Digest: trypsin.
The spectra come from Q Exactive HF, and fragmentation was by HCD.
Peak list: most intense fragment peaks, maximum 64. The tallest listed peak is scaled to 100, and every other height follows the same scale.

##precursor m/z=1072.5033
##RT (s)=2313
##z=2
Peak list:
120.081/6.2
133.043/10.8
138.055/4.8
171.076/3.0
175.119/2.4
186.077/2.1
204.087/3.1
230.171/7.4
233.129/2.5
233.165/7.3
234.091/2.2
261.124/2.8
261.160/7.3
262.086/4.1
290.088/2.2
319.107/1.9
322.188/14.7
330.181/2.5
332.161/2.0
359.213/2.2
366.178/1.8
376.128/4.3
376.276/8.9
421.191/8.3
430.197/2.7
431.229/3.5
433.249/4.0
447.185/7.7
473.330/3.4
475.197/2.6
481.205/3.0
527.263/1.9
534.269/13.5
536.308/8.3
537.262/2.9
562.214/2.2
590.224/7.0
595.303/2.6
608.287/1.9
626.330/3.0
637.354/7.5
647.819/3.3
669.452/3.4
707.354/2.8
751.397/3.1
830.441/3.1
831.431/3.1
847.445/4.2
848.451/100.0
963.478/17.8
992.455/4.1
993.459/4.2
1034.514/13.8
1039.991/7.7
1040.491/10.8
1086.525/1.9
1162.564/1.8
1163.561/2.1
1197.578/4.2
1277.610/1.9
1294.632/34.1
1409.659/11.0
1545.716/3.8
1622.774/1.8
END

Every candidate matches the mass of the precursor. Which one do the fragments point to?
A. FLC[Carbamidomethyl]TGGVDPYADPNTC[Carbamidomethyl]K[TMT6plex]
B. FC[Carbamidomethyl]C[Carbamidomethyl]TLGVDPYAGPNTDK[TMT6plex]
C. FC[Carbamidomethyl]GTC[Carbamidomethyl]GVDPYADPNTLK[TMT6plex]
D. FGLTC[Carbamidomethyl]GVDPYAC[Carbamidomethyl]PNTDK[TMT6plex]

A (FLC[Carbamidomethyl]TGGVDPYADPNTC[Carbamidomethyl]K[TMT6plex]).

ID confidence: high
Fragment matches:
F immonium: 120.08
C(cam) immonium: 133.04
tag ion: 230.17
internal PY-CO: 233.13
a2: 233.17
internal C[Carbamidomethyl]T-CO: 234.09
internal PY: 261.12
b2: 261.16
internal C[Carbamidomethyl]T: 262.09
internal C[Carbamidomethyl]TG: 319.11
internal PYA: 332.16
internal NTC[Carbamidomethyl]: 376.13
y1: 376.28
b3: 421.19
internal DPYA: 447.19
y2: 536.31
y3: 637.35
y9 2+: 647.82
y4: 751.40
y5-H2O: 830.44
y5-NH3: 831.43
y5: 848.45
y6: 963.48
y7: 1034.51
y8: 1197.58
y9-NH3: 1277.61
y9: 1294.63
y10: 1409.66
y13: 1622.77